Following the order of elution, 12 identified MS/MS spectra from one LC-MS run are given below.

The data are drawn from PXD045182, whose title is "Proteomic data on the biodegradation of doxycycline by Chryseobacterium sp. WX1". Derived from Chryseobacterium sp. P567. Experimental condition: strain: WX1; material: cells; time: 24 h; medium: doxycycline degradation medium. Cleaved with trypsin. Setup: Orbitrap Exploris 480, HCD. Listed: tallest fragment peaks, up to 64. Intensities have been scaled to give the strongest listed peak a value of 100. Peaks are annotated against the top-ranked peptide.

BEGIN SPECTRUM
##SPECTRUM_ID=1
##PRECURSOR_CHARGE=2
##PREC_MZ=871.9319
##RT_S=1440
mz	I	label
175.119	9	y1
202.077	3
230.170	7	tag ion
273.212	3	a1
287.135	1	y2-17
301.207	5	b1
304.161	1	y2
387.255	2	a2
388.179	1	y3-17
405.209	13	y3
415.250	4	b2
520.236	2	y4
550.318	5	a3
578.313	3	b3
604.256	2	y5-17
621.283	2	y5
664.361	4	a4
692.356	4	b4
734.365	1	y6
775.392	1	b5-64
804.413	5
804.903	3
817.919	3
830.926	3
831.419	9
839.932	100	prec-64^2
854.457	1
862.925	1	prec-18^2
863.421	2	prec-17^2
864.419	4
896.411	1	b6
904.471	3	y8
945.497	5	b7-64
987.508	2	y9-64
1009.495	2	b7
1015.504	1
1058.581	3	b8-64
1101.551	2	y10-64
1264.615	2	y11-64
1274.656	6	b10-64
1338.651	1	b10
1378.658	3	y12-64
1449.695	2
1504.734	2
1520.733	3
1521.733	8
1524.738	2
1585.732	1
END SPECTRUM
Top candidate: [TMT6plex]-ANYNM[Oxidation]GLITDTER, probability 99%
Modifications: a TMT 6/10/11-plex tag on the N-terminus and oxidation on M5 | Explained intensity: 80%

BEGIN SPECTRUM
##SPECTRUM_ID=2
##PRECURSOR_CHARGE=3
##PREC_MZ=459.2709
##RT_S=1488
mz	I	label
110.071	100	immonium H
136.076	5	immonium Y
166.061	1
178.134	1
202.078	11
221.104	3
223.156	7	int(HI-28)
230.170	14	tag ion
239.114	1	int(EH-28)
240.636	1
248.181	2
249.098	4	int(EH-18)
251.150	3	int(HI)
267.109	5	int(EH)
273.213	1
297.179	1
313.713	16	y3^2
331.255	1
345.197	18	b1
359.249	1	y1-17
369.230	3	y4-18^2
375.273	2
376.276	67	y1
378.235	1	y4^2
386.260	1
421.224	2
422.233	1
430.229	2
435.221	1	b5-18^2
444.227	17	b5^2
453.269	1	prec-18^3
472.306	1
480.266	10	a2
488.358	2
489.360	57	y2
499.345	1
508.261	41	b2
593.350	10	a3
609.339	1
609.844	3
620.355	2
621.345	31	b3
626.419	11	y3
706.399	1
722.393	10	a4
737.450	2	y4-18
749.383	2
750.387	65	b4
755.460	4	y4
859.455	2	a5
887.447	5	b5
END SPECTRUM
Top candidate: [TMT6plex]-DYIEHIK[TMT6plex], probability 98%
Modifications: a TMT 6/10/11-plex tag on the N-terminus and a TMT 6/10/11-plex tag on K7 | Explained intensity: 92%

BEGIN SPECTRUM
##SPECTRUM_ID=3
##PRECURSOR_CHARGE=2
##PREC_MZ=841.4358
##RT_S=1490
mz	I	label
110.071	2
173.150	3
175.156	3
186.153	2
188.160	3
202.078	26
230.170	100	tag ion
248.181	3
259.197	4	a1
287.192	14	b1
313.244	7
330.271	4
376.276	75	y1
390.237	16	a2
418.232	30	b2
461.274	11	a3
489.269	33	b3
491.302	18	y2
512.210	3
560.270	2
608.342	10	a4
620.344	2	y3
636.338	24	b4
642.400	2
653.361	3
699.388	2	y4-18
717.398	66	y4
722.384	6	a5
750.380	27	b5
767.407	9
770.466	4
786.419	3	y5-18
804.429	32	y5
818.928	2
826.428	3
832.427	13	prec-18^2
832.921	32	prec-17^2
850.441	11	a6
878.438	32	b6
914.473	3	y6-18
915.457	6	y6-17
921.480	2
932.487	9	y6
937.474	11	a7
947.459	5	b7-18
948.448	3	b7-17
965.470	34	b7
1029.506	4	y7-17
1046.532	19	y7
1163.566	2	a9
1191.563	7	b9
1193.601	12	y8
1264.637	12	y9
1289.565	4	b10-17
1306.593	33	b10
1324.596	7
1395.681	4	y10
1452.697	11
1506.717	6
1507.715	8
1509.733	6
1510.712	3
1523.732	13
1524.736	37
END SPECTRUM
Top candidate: [TMT6plex]-GMAFNQSPEDK[TMT6plex], probability 99%
Modifications: a TMT 6/10/11-plex tag on the N-terminus and a TMT 6/10/11-plex tag on K11 | Explained intensity: 81%

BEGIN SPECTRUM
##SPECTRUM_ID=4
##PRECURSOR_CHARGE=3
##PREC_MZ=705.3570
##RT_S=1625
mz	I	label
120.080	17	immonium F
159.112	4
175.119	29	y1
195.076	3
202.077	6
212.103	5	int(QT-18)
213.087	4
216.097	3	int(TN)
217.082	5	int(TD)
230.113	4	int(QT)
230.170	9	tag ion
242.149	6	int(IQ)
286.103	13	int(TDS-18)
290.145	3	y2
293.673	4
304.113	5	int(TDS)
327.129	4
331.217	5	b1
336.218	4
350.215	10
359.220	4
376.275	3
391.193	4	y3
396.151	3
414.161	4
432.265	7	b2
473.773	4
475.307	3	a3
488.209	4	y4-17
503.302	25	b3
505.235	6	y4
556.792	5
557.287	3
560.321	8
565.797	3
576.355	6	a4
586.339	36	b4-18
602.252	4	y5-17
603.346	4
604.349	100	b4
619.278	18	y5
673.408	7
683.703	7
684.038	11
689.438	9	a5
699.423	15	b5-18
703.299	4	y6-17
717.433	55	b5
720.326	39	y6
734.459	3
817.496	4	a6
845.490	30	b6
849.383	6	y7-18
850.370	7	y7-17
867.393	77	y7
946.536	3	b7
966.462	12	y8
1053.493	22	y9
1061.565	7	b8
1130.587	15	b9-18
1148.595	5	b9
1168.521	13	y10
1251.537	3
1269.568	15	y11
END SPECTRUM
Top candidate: [TMT6plex]-TTATIQTDSVFTNNTDR, probability 99%
Modifications: a TMT 6/10/11-plex tag on the N-terminus | Explained intensity: 85%

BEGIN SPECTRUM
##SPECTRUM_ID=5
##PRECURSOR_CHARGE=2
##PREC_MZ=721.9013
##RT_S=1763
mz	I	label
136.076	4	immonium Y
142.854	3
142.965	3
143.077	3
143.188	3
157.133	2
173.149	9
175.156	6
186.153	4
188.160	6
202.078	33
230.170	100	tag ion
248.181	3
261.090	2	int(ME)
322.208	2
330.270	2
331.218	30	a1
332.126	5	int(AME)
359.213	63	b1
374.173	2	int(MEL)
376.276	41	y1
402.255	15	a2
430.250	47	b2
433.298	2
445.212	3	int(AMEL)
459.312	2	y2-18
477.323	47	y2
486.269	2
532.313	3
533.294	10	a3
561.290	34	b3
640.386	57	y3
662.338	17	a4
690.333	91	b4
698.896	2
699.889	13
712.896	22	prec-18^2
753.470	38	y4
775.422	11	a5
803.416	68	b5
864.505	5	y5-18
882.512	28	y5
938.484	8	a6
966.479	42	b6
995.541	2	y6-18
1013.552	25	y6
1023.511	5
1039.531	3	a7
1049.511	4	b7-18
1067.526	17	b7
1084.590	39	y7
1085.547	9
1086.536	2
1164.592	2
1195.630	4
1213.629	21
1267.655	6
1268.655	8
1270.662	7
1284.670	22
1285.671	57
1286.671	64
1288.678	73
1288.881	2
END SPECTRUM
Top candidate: [TMT6plex]-EAMELYTK[TMT6plex], probability 99%
Modifications: a TMT 6/10/11-plex tag on the N-terminus and a TMT 6/10/11-plex tag on K8 | Explained intensity: 70%

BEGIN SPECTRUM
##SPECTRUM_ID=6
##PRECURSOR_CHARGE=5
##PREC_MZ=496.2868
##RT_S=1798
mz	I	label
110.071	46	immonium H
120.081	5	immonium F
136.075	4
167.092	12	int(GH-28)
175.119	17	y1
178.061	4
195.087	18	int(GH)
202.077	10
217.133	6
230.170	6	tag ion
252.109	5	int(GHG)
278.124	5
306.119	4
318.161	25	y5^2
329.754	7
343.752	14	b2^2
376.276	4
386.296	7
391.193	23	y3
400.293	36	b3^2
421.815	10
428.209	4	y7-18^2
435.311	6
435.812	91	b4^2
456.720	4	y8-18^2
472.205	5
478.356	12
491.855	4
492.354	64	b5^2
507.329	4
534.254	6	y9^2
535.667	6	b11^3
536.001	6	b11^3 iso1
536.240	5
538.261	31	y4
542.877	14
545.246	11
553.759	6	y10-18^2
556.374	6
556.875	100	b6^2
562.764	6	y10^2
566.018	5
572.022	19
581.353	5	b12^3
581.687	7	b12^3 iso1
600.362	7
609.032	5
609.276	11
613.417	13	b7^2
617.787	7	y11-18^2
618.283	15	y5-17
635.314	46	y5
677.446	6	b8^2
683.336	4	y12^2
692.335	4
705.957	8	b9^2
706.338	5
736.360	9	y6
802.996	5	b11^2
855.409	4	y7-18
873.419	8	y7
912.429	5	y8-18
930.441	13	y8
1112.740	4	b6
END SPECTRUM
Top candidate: [TMT6plex]-K[TMT6plex]VIALELQGHGHTPFSER, probability 99%
Modifications: a TMT 6/10/11-plex tag on the N-terminus and a TMT 6/10/11-plex tag on K1 | Explained intensity: 79% | From protein: Alpha/beta hydrolase (EU348_21040, A0A411DT76)

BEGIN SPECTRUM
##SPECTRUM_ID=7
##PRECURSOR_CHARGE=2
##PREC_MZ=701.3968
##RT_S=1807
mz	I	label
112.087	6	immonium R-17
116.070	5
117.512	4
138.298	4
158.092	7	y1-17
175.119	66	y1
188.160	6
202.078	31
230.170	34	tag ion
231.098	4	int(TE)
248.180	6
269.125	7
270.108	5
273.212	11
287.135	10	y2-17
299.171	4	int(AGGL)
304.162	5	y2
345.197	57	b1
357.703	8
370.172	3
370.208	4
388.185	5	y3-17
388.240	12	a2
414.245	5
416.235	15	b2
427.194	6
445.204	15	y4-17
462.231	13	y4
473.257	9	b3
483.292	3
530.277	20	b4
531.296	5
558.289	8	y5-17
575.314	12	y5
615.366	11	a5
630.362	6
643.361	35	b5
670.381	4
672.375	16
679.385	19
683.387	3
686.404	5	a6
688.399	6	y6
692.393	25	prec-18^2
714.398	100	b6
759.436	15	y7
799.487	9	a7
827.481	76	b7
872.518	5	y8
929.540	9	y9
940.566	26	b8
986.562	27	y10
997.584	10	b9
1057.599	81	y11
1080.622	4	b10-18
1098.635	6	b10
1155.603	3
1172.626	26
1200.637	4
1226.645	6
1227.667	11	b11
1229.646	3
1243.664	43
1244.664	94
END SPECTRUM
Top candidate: [TMT6plex]-DAGGLAIIGTER, probability 99%
Modifications: a TMT 6/10/11-plex tag on the N-terminus | Explained intensity: 69% | From protein: Protein translocase subunit SecA (secA, A0A1Z3W5Y9)

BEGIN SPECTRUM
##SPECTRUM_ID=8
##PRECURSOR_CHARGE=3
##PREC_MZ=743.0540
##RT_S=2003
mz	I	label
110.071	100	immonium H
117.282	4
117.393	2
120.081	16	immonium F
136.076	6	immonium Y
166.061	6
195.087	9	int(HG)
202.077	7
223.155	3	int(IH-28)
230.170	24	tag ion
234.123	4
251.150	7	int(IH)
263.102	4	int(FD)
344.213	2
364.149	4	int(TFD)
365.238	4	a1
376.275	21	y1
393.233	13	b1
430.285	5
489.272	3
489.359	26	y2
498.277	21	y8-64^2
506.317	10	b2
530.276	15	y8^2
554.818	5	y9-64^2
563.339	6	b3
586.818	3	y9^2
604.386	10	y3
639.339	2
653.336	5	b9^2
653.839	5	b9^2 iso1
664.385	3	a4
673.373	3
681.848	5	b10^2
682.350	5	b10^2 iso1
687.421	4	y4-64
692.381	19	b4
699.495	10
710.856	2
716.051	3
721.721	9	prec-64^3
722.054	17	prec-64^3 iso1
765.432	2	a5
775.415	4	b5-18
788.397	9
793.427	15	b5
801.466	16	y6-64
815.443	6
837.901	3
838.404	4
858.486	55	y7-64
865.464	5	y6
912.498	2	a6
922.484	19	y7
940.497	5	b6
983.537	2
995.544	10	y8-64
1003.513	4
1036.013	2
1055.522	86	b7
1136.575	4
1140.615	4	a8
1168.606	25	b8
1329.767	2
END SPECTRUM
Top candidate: [TMT6plex]-YLGETFDIHGGGM[Oxidation]DLK[TMT6plex], probability 99%
Modifications: a TMT 6/10/11-plex tag on the N-terminus, oxidation on M13 and a TMT 6/10/11-plex tag on K16 | Explained intensity: 87%

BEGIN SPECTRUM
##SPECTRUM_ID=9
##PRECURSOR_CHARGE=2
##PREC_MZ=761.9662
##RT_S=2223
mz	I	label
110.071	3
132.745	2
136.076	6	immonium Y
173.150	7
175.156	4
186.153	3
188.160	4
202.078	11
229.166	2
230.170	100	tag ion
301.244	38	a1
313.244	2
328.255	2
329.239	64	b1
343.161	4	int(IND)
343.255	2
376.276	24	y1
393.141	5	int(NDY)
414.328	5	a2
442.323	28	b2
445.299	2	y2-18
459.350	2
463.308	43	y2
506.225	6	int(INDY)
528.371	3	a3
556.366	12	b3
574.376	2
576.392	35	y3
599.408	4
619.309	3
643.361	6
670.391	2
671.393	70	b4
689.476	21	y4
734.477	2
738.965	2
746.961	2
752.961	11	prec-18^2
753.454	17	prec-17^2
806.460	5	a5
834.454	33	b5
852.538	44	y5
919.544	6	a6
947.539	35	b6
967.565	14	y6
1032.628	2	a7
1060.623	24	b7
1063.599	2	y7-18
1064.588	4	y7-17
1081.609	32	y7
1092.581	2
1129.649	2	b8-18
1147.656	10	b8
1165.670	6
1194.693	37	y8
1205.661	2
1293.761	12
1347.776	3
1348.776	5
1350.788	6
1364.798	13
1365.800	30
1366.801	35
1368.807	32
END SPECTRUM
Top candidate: [TMT6plex]-VINDYLLSK[TMT6plex], probability 99%
Modifications: a TMT 6/10/11-plex tag on the N-terminus and a TMT 6/10/11-plex tag on K9 | Explained intensity: 78% | From protein: SIMPL domain-containing protein (EU348_19810, A0A411DSE7)

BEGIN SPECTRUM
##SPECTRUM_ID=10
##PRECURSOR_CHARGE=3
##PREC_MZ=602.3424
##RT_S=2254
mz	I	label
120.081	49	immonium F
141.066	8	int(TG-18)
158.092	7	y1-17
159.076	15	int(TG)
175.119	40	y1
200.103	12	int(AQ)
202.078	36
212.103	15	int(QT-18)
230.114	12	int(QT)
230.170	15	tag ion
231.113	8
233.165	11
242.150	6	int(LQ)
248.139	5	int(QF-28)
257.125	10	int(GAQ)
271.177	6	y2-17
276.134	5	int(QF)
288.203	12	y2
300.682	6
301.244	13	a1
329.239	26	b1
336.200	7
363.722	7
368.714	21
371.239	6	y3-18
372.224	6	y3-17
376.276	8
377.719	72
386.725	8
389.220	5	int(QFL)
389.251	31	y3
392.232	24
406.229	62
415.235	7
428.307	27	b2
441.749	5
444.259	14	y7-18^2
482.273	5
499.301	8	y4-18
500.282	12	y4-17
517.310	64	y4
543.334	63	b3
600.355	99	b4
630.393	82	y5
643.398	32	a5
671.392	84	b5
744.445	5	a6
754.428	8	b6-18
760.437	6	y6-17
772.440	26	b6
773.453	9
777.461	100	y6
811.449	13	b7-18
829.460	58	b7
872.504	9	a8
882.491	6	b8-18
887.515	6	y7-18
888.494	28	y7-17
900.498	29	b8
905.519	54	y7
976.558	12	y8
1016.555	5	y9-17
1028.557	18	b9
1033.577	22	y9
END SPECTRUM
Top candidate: [TMT6plex]-VVDGATGAQFLQTLR, probability 99%
Modifications: a TMT 6/10/11-plex tag on the N-terminus | Explained intensity: 80%

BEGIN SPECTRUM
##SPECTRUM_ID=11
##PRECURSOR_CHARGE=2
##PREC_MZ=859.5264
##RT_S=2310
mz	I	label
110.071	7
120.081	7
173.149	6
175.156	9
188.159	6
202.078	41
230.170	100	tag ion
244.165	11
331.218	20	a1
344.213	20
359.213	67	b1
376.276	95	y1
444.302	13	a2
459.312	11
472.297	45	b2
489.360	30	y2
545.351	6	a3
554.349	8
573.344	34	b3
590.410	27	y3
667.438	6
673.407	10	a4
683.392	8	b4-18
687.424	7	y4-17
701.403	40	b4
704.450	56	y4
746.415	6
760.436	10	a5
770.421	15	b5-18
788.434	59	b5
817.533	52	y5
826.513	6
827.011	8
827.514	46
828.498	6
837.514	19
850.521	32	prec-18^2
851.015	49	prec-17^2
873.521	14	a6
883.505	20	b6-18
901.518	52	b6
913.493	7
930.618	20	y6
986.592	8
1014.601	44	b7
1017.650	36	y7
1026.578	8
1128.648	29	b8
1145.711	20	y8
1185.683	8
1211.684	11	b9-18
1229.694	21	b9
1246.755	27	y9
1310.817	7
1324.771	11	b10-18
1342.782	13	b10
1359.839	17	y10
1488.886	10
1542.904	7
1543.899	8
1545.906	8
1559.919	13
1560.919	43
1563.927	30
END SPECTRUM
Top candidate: [TMT6plex]-ELTQSIINTIK[TMT6plex], probability 99%
Modifications: a TMT 6/10/11-plex tag on the N-terminus and a TMT 6/10/11-plex tag on K11 | Explained intensity: 74% | From protein: Murein L,D-transpeptidase catalytic domain family protein (EU348_17905, A0A411DRE7)

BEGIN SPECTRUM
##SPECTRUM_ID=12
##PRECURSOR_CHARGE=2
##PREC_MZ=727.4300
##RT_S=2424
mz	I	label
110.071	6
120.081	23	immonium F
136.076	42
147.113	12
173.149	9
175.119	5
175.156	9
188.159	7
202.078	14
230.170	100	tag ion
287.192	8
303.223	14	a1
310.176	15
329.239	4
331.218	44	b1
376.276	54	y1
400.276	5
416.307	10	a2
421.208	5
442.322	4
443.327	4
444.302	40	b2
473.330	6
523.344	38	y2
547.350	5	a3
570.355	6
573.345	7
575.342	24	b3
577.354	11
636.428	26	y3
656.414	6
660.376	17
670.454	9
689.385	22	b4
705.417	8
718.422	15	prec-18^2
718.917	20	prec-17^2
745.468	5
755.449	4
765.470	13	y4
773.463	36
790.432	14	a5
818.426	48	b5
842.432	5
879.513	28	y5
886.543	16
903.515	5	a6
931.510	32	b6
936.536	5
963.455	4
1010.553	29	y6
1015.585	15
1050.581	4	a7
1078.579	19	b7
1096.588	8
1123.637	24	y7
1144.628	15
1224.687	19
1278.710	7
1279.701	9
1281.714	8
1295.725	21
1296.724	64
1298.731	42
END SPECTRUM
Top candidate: [TMT6plex]-TLMNELFK[TMT6plex], probability 99%
Modifications: a TMT 6/10/11-plex tag on the N-terminus and a TMT 6/10/11-plex tag on K8 | Explained intensity: 56% | From protein: DUF1800 domain-containing protein (EU348_16215, A0A411DQI0)